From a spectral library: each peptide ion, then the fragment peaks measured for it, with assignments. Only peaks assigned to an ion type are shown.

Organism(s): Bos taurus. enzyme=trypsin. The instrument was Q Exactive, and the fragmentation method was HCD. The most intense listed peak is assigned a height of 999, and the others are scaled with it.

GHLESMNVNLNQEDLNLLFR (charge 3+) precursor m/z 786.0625
175.119: 890 <y1>
322.187: 603 <y2>
769.332: 536 <b7>
775.481: 510 <y6>
851.377: 561 <b8-17>
868.402: 582 <b8>
890.508: 741 <y7>
982.443: 647 <b9>
1019.560: 999 <y8>
1147.606: 478 <y9>
1261.637: 760 <y10>
Estimated confidence: 0.99

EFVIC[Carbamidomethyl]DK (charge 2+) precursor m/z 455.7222
147.113: 595 <y1>
185.165: 264 <int VI-28>
213.160: 142 <int VI>
244.127: 151 <y2-18>
249.123: 358 <a2>
259.108: 135 <b2-18>
262.139: 322 <y2>
277.117: 167 <b2>
308.656: 376 <y5-18^2+>
422.169: 999 <y3>
535.253: 814 <y4>
616.306: 699 <y5-18>
634.323: 540 <y5>
Estimated confidence: 0.99